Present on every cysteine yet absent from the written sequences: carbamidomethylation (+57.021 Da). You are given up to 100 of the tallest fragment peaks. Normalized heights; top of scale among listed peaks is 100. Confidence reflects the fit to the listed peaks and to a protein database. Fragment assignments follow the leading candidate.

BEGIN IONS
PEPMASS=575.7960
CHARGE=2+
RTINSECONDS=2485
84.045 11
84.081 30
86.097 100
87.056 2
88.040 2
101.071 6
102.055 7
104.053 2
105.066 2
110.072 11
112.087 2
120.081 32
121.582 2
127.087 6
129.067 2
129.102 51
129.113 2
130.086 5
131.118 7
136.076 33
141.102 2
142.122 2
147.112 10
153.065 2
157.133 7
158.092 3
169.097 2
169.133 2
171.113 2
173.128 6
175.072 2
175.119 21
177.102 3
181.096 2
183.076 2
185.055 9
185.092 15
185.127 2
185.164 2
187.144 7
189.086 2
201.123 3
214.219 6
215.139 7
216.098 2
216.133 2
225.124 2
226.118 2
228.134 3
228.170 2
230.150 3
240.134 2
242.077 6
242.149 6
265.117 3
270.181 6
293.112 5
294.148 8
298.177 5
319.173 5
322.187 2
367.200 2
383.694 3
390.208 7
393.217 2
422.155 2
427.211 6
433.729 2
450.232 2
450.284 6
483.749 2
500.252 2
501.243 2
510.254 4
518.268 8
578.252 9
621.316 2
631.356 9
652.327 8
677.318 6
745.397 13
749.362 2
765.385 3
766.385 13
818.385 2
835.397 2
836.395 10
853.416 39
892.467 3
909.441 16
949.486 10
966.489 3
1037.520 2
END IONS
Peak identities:
  175.119 y1 +R
  322.187 y2 +F
  450.284 y3 +K
  766.385 y6 +NSD
  383.694 y6^2+
  853.416 y7 +S
  427.211 y7^2+
  966.489 y8 +L
  483.749 y8^2+
  1037.520 y9 +A
  185.092 b2 +(ac)-AA
  298.177 b3 +L
  158.092 y1-NH3
  749.362 y6-NH3
  835.397 y7-H2O
  836.395 y7-NH3
  949.486 y8-NH3
  367.200 b4-H2O
  270.181 a3
  157.133 internal AL-CO
  173.128 internal LS-CO
  185.127 internal AL
  201.123 internal LS
  84.081 immonium K-NH3
  86.097 immonium L/I
  87.056 immonium N
  88.040 immonium D
  112.087 immonium R-NH3
  120.081 immonium F
  129.113 immonium R
First choice: (ac)-AALSNSDKFR
Assignment confidence: 99%
Could also be: none found
Modified residues: acetylation on the N-terminus; Monoisotopic mass: 1149.5778 Da; Intensity explained: 49%; From protein: Peroxisomal ATPase PEX6 (DPMN_086544, A0A9D4KS26); Position in protein: 2-11; Measured neutral mass: 1149.577 Da; Residues whose order the peaks leave open: N5-D7

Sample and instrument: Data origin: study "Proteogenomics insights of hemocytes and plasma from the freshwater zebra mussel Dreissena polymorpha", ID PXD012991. The sample originates from Dreissena polymorpha. Enzyme: trypsin. Instrument for these spectra: Q Exactive.